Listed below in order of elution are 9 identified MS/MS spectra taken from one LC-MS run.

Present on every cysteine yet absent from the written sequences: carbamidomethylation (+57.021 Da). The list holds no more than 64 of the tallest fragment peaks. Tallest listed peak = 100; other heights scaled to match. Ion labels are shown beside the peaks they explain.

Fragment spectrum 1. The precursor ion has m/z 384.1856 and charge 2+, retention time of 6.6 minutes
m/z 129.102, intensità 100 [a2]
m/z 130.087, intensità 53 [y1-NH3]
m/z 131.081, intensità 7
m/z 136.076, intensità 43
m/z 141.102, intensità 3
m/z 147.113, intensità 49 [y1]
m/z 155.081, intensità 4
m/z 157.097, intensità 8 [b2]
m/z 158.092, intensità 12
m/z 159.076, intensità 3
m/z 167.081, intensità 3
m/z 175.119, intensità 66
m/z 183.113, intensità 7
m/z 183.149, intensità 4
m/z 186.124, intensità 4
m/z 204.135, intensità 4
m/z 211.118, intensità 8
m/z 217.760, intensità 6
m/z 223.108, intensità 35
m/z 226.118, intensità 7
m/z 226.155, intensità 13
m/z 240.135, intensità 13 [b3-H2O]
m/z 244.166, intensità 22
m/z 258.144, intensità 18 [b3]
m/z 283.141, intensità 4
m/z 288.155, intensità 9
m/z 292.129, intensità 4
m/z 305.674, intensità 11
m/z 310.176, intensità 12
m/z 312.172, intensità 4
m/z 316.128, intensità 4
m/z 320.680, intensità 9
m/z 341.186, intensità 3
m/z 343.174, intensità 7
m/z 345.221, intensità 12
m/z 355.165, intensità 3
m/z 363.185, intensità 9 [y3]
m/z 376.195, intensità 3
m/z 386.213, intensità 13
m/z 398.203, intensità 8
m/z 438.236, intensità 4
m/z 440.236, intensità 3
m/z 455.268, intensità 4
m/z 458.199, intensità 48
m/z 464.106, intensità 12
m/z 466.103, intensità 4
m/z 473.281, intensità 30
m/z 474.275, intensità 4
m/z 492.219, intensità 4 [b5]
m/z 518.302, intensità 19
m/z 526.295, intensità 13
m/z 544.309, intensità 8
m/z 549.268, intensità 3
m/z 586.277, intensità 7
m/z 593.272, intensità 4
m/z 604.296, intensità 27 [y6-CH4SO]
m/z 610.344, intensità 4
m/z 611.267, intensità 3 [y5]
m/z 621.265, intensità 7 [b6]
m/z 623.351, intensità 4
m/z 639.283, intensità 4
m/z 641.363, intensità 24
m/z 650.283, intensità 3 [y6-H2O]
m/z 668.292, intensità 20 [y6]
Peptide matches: {"VGTM[Oxidation]SEK": 0.90}
Modifications: oxidation on M4 | Bonds covered: 6 of 6 | Precursor neutral mass: 766.357 Da

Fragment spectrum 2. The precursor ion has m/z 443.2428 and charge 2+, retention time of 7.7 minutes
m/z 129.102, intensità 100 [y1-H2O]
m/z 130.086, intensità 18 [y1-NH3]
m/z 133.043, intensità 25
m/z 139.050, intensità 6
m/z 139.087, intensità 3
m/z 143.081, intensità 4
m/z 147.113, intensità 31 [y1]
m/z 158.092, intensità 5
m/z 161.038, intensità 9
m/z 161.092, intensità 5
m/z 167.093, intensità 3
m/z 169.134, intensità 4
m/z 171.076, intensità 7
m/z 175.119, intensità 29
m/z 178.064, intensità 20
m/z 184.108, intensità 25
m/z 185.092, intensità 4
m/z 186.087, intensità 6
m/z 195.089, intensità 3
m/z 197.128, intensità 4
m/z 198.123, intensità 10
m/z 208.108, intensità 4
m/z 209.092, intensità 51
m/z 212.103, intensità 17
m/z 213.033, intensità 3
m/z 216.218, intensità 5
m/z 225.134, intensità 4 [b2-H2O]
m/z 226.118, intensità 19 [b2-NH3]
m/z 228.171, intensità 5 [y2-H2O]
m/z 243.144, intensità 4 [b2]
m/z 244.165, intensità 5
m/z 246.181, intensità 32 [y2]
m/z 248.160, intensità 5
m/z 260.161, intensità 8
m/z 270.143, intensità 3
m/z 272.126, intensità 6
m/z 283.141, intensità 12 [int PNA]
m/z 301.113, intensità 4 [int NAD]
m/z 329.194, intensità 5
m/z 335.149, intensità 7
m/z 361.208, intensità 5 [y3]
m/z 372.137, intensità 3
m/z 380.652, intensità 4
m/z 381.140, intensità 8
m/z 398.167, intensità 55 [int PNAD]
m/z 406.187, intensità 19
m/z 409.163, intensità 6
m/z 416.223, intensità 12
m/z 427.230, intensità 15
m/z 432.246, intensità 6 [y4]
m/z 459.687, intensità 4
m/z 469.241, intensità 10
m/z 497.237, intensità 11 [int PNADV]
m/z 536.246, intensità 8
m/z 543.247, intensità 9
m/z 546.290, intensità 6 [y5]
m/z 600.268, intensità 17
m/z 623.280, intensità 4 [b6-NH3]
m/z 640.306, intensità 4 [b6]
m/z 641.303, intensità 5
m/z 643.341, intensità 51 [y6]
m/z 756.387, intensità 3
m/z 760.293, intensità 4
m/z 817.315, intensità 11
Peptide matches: {"NKPNADVK": 0.99}
Modifications: none | Bonds covered: 6 of 7 | Precursor neutral mass: 884.471 Da
Likely interfering peptide: CCSTGCGHACR, 3+, precursor 442.49. Ions: y1 175.119, y2 335.149, y3 406.187, y4 543.247, y5 600.268, y6 760.293, y7 817.315

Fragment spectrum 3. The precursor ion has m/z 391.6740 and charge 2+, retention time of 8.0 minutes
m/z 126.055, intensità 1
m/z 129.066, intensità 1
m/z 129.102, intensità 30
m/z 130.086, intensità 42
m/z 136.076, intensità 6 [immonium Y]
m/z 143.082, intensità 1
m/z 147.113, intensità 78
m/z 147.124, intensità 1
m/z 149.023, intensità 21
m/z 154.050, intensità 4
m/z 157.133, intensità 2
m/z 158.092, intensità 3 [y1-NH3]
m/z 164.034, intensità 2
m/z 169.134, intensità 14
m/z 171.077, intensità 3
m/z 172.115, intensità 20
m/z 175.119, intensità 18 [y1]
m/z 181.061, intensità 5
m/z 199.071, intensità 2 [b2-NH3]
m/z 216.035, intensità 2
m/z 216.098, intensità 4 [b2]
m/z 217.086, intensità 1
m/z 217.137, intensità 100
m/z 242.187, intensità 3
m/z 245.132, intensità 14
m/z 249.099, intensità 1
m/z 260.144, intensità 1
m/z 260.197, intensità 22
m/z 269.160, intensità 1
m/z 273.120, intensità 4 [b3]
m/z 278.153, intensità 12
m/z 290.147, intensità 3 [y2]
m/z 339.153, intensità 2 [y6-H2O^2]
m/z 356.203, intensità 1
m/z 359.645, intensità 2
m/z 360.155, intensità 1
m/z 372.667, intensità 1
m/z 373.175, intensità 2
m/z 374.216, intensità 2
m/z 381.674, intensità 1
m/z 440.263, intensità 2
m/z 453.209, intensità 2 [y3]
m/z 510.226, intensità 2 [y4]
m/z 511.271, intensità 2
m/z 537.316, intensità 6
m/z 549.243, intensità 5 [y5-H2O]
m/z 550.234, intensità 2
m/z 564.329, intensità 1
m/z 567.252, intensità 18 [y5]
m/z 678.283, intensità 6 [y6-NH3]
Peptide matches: {"SQGGYDR": 0.99}
Modifications: none | Bonds covered: 5 of 6 | Precursor neutral mass: 781.333 Da

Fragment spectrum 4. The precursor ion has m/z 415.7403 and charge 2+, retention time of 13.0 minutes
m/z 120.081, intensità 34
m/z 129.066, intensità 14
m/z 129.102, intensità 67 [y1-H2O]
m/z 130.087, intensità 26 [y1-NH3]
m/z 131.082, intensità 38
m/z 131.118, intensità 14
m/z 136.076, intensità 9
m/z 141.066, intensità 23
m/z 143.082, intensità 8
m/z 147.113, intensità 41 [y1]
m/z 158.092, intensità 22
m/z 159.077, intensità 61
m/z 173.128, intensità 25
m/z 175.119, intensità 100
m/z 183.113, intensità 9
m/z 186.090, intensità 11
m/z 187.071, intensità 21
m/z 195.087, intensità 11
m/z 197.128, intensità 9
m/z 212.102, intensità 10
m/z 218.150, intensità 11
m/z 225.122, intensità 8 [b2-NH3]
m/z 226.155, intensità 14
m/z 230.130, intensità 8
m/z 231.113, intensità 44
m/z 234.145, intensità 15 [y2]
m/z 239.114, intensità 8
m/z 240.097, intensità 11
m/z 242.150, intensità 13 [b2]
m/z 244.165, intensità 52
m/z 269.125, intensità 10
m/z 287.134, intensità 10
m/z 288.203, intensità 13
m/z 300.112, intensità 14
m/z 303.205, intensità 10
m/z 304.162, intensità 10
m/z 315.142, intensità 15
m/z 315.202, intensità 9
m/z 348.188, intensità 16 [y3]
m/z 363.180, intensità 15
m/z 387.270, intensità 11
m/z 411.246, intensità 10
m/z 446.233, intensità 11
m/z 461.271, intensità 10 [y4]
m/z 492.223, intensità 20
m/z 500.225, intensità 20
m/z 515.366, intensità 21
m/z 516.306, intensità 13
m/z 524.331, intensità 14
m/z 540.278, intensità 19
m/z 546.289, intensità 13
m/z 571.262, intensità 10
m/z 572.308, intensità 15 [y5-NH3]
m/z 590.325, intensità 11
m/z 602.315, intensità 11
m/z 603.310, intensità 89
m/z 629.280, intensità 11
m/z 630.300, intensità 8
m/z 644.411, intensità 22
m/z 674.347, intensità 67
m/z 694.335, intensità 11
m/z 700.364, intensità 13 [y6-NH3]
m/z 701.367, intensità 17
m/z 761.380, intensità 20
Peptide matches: {"IQQLNSK": 0.90}
Modifications: none | Bonds covered: 5 of 6 | Precursor neutral mass: 829.466 Da

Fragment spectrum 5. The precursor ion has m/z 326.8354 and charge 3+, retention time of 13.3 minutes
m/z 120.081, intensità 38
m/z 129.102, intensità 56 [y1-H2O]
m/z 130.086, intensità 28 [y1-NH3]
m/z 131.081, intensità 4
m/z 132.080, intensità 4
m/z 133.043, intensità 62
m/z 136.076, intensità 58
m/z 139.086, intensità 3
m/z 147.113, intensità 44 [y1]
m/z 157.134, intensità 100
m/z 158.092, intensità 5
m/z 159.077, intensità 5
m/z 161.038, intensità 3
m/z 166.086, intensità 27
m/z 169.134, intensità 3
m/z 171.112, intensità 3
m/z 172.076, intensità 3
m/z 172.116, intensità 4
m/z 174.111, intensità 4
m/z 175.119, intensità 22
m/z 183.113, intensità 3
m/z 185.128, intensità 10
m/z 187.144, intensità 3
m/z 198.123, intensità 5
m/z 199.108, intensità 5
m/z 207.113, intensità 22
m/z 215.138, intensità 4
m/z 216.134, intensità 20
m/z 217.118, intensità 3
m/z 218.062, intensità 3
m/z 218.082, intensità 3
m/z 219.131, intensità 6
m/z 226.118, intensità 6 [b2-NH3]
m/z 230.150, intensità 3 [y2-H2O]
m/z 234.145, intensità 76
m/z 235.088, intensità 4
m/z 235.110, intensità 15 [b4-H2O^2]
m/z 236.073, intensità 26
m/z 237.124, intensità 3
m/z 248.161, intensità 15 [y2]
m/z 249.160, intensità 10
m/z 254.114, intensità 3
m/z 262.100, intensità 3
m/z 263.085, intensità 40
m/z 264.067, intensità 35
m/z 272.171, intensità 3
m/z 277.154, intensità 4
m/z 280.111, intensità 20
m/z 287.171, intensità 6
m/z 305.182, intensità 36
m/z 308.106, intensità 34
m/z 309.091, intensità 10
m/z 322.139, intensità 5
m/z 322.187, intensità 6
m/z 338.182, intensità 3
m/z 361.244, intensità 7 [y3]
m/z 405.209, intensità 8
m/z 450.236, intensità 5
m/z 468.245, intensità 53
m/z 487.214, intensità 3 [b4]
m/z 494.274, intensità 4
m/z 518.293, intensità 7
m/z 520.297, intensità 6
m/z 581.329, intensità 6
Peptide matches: {"NKDEMLTK": 0.90}
Modifications: none | Bonds covered: 4 of 7 | Precursor neutral mass: 977.484 Da

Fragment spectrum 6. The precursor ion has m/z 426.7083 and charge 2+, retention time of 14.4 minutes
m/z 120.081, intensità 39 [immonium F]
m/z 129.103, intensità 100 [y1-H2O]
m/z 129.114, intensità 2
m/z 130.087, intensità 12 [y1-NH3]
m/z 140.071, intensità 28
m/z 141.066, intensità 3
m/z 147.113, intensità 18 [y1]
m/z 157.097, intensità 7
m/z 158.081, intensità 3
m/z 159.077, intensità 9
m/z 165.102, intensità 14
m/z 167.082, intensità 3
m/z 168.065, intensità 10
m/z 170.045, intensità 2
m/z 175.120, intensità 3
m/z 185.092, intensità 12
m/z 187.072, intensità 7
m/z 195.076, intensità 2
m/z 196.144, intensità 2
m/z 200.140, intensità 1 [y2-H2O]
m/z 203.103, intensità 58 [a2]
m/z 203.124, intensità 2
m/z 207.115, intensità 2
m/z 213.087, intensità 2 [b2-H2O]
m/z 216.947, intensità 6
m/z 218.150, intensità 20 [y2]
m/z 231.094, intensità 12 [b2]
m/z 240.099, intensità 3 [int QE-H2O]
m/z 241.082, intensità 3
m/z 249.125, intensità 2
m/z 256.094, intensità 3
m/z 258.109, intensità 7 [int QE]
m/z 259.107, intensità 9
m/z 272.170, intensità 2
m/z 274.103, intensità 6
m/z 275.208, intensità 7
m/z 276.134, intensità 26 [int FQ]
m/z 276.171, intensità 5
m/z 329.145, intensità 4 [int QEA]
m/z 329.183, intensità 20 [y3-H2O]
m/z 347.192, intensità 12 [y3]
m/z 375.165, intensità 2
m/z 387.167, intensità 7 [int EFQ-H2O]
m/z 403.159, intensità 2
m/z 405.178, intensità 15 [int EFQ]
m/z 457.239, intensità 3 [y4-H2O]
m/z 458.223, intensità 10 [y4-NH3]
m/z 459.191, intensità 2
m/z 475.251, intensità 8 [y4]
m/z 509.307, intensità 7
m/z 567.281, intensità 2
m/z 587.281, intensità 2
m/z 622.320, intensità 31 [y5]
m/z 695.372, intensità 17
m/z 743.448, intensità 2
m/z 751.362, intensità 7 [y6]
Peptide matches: {"TEFQEAK": 0.99}
Modifications: none | Bonds covered: 6 of 6 | Precursor neutral mass: 851.402 Da

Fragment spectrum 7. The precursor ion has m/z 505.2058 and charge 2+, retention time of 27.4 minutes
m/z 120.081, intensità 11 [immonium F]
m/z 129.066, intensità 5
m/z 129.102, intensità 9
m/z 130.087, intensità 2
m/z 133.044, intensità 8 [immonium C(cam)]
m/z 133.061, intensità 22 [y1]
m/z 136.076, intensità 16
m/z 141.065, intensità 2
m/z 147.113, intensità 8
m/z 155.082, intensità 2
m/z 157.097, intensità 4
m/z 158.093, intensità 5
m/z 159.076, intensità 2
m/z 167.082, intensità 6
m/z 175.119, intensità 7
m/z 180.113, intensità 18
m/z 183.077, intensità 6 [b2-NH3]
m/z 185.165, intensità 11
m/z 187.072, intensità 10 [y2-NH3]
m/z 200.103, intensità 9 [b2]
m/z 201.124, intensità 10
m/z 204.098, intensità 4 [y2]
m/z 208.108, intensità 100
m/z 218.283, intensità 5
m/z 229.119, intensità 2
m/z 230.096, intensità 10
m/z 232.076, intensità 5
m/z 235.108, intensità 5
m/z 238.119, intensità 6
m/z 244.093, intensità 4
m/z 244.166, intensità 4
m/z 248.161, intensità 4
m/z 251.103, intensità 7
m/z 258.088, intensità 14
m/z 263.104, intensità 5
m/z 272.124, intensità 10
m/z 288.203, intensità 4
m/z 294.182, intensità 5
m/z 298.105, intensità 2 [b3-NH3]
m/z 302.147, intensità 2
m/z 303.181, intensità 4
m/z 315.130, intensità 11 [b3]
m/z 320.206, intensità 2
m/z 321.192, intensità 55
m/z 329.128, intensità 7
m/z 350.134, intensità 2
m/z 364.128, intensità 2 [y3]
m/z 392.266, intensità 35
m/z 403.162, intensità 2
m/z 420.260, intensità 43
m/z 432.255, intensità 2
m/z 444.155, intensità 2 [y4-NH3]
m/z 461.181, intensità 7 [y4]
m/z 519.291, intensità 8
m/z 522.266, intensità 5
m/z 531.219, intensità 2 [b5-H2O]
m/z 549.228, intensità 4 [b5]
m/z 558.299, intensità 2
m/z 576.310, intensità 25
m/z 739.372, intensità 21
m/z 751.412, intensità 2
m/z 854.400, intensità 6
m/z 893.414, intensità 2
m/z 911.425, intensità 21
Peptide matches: {"AQDFSPCAN": 0.90}
Modifications: only the fixed ones | Bonds covered: 6 of 8 | Precursor neutral mass: 1008.397 Da

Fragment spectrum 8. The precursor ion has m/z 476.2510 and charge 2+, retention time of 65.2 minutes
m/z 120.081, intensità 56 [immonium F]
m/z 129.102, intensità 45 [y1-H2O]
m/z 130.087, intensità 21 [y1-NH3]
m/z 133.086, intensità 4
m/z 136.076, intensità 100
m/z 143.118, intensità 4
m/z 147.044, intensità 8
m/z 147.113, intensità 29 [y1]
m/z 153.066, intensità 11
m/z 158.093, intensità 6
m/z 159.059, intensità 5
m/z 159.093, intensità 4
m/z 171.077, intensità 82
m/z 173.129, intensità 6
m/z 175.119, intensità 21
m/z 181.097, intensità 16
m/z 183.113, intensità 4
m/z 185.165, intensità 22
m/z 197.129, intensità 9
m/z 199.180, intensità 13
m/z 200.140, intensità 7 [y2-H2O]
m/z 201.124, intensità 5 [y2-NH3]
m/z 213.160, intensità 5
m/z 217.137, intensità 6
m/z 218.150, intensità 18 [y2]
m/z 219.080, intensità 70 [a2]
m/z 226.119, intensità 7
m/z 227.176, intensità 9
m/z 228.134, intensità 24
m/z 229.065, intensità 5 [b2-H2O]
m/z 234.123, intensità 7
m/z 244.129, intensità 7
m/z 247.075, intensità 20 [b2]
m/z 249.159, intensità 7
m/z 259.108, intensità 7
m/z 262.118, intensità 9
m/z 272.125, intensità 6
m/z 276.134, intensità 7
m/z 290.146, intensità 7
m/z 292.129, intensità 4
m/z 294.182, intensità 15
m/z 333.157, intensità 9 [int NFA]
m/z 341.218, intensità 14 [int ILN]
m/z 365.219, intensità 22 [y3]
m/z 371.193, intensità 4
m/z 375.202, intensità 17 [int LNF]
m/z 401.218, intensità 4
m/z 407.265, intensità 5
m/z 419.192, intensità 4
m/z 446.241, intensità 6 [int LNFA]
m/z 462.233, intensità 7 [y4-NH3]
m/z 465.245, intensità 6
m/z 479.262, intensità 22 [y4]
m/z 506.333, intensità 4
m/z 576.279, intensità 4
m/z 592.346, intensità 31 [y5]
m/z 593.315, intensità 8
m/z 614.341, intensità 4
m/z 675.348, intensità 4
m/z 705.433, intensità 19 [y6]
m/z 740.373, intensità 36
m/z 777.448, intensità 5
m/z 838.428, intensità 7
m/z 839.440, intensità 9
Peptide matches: {"DMILNFAK": 0.99}
Modifications: none | Bonds covered: 6 of 7 | Precursor neutral mass: 950.487 Da

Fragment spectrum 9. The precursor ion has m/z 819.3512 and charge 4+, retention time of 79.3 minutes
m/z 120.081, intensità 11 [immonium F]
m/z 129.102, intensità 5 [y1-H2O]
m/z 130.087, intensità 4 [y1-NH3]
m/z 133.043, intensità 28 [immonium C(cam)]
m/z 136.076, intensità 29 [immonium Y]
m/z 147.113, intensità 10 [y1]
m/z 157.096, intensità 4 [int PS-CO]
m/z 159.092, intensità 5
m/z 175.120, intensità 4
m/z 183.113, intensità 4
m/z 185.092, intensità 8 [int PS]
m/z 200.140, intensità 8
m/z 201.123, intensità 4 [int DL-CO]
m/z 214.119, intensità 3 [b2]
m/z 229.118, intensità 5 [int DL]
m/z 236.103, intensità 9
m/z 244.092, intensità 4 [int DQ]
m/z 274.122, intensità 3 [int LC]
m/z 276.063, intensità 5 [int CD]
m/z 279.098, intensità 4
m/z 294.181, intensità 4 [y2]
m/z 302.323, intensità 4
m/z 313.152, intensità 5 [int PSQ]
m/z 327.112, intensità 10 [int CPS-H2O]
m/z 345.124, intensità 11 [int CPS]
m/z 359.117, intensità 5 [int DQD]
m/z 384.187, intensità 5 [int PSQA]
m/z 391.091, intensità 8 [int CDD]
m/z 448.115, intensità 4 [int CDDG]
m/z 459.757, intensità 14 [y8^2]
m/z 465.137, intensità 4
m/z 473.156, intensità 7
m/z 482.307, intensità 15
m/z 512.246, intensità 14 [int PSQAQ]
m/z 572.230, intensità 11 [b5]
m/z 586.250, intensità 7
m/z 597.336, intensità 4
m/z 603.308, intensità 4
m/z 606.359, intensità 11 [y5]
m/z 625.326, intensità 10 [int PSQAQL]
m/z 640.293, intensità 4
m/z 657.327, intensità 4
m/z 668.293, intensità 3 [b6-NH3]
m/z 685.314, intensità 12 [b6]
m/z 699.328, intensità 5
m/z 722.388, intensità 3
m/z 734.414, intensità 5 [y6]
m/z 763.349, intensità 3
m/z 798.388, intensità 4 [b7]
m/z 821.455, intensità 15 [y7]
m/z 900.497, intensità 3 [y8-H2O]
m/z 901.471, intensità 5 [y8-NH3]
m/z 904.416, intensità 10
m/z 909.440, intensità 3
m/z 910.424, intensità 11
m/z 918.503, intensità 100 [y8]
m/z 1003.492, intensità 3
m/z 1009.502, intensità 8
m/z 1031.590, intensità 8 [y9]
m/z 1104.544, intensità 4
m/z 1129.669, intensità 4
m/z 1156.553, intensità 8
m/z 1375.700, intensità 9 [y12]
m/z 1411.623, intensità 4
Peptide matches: {"VNDQDLLCDDGCYGNCPSCIPSQAQLFK": 0.90}
Modifications: only the fixed ones | Bonds covered: 12 of 27 | Precursor neutral mass: 3273.376 Da

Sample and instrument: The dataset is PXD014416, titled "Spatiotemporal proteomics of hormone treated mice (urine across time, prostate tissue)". This sample is of Mus musculus origin. Recorded for this sample: material: prostate; treatment: untreated; time: 8 weeks. The proteins were cleaved with trypsin. The mass spectrometer used was Q Exactive, with HCD as the fragmentation method.